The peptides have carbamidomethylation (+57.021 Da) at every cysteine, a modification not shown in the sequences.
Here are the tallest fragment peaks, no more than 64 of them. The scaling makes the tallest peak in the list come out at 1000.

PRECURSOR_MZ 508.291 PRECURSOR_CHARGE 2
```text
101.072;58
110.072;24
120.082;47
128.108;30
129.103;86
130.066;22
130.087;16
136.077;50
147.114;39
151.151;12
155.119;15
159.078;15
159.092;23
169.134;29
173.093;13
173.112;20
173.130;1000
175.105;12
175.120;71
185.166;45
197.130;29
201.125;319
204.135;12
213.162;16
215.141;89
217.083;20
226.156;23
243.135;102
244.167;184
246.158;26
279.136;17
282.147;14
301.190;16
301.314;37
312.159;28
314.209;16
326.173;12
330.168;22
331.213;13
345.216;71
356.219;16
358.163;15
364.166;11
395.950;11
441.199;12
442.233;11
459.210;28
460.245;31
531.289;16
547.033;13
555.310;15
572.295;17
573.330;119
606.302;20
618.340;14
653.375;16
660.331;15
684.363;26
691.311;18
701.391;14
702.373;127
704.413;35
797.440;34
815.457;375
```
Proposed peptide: TVLEIDTPK
Certainty: 99%
Calculated monoisotopic mass: 1014.5597 Da
Explained intensity: 77%
Bond coverage: 7 of 8
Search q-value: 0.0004
Source protein: Collagen alpha-1(V) chain (COL5A1, P20908)
Protein positions: 1798-1806
Neutral mass: 1014.567 Da
Residues the ladder does not order: T1-V2
Marked peaks:
```text
101.072;58 n/a
110.072;24 n/a
120.082;47 n/a
128.108;30 n/a
129.103;86 y1-H2O
130.066;22 n/a
130.087;16 y1-NH3
136.077;50 n/a
147.114;39 y1
151.151;12 n/a
155.119;15 n/a
159.078;15 n/a
159.092;23 n/a
169.134;29 n/a
173.093;13 n/a
173.112;20 n/a
173.130;1000 a2
175.105;12 n/a
175.120;71 n/a
185.166;45 VL-CO internal
197.130;29 n/a
201.125;319 b2
204.135;12 n/a
213.162;16 VL internal
215.141;89 LE-CO internal
217.083;20 DT internal
226.156;23 y2-H2O
243.135;102 LE internal
244.167;184 y2
246.158;26 n/a
279.136;17 n/a
282.147;14 n/a
301.190;16 n/a
301.314;37 n/a
312.159;28 IDT-H2O internal
314.209;16 b3
326.173;12 n/a
330.168;22 IDT internal
331.213;13 n/a
345.216;71 y3
356.219;16 LEI internal
358.163;15 EID internal
364.166;11 n/a
395.950;11 n/a
441.199;12 n/a
442.233;11 y4-H2O
459.210;28 EIDT internal
460.245;31 y4
531.289;16 n/a
547.033;13 n/a
555.310;15 n/a
572.295;17 n/a
573.330;119 y5
606.302;20 n/a
618.340;14 n/a
653.375;16 n/a
660.331;15 n/a
684.363;26 y6-H2O
691.311;18 n/a
701.391;14 n/a
702.373;127 y6
704.413;35 n/a
797.440;34 y7-H2O
815.457;375 y7
```

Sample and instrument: The sample originates from Homo sapiens. The sample: material: explant culture medium; clinical group: normal (Collins grade 0-1); treatment: mechanical injury + TNF-alpha/IL-6/sIL-6R; dose: 60% strain impact; 25 ng/mL TNF-alpha + 50 ng/mL IL-6 + 250 ng/mL sIL-6R; time: pooled medium days 3-21; medium: low-glucose phenol red-free DMEM. The protease here was trypsin. Mass spectrometer: Q Exactive HF-X. Fragmentation method: HCD.